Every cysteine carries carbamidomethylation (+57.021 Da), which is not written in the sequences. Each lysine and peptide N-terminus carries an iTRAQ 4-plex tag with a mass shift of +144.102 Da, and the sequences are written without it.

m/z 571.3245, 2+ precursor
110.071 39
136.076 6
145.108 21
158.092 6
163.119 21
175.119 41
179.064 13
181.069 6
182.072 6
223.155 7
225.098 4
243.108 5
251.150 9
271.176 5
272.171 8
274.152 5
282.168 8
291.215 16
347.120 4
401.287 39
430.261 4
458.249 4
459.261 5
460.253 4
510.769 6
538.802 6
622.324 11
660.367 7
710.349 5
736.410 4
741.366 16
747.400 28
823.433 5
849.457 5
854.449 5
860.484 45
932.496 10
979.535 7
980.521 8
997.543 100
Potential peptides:
1. HLSSGDLLR	99%
Modified residues: only the fixed ones; Chemical formula: C46[13C]3H84N15[15N]O15; Monoisotopic mass: 1140.6373 Da; Precursor error: -2.5 ppm; Cleavages seen: 6 of 8; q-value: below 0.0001; Source protein: GTP:AMP phosphotransferase AK3, mitochondrial (Ak3, Q9WTP7); Species: Mus musculus; Precursor neutral mass: 1140.634 Da; Order not shown by the fragments: S4-D6
Matched peaks:
- 175.12: y(1)
- 401.29: y(3)
- 660.37: y(6)
- 747.40: y(7)
- 860.48: y(8)
- 282.17: b(1)
- 741.37: b(6)
- 854.45: b(7)
- 158.09: y(1)-17
- 271.18: y(2)-17
- 347.12: int SSGD
- 110.07: immonium H
- 145.11: whole tag

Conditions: The sample was sourced from Mus musculus. The sample: material: sperm; itraq mix: Cmtm4 knockout and wild type. The protease here was trypsin. Spectra were acquired on Q Exactive.